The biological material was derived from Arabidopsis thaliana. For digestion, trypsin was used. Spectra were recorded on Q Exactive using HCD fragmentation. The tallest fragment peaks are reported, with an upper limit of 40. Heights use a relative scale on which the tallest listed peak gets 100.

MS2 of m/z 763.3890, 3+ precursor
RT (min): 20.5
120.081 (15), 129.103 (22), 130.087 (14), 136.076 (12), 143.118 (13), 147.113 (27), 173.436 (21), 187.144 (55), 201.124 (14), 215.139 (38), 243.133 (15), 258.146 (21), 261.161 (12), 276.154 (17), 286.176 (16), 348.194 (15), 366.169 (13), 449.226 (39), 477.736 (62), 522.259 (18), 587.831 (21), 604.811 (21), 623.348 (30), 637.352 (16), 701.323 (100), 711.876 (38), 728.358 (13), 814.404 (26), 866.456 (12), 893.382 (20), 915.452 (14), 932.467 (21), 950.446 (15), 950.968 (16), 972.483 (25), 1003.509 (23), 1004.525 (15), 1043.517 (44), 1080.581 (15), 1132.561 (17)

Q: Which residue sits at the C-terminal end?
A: Lysine (K)

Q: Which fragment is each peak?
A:
129.103 y1-H2O
130.087 y1-NH3
147.113 y1
187.144 LT-CO internal
215.139 LT internal
243.133 IE internal
258.146 y2-H2O
276.154 y2
449.226 b9-H2O^2+
477.736 b10-H2O^2+
522.259 b11^2+
701.323 b7
814.404 b8
915.452 b9
932.467 y8
950.446 b19^2+
972.483 b10
1003.509 y9
1043.517 b11
1132.561 y10

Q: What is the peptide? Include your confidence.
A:
  RADATADLTGAIEAGNKEDIEK - confident, 99%

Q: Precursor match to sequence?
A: With a calculated m/z of 763.3837, the error comes to +7.0 ppm.